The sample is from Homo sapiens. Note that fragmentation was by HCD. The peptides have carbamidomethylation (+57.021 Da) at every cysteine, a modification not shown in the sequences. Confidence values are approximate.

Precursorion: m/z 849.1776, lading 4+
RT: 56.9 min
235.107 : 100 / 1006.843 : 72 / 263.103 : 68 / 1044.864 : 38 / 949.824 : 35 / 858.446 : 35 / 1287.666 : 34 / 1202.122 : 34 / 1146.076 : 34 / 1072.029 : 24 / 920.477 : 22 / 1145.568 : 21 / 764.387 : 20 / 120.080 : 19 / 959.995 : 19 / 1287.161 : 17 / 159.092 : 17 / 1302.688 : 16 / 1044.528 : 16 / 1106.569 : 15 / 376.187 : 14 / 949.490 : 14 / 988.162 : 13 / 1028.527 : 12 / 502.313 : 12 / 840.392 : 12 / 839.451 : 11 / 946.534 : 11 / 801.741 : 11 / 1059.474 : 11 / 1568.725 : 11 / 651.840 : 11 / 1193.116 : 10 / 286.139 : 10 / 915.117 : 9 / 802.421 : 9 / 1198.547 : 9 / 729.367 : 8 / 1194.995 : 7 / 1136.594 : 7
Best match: DFLGDSWGILFSHPRDFTPVCTTELGRAAK
Posterior probability: 90%
Modifications: only the fixed ones
Error: +5.9 ppm
Share of listed intensity explained: 87%
Cleavages seen: 15 of 29
Measured neutral mass: 3392.681 Da
Annotated peaks:
235.107 : 100 = a2 / 1006.843 : 72 = y27³⁺ / 263.103 : 68 = b2 / 1044.864 : 38 = y28³⁺ M+1 / 949.824 : 35 = y25³⁺ M+1 / 858.446 : 35 = y23³⁺ / 1287.666 : 34 = y23²⁺ M+1 / 1202.122 : 34 = y21²⁺ / 1146.076 : 34 = y20²⁺ M+1 / 1072.029 : 24 = y19²⁺ / 920.477 : 22 = y24³⁺ / 1145.568 : 21 = y20²⁺ / 764.387 : 20 = none / 120.080 : 19 = imm. F / 959.995 : 19 = y17²⁺ / 1287.161 : 17 = y23²⁺ / 159.092 : 17 = imm. W / 1302.688 : 16 = y12 / 1044.528 : 16 = y28³⁺ / 1106.569 : 15 = y10 / 376.187 : 14 = b3 / 949.490 : 14 = y25³⁺ / 988.162 : 13 = none / 1028.527 : 12 = y18²⁺ / 502.313 : 12 = y5 / 840.392 : 12 = none / 839.451 : 11 = y22³⁺ / 946.534 : 11 = y9 / 801.741 : 11 = y21³⁺ / 1059.474 : 11 = none / 1568.725 : 11 = none / 651.840 : 11 = y12²⁺ / 1193.116 : 10 = y21-H2O²⁺ / 286.139 : 10 = int. LGD / 915.117 : 9 = none / 802.421 : 9 = none / 1198.547 : 9 = none / 729.367 : 8 = none / 1194.995 : 7 = none / 1136.594 : 7 = none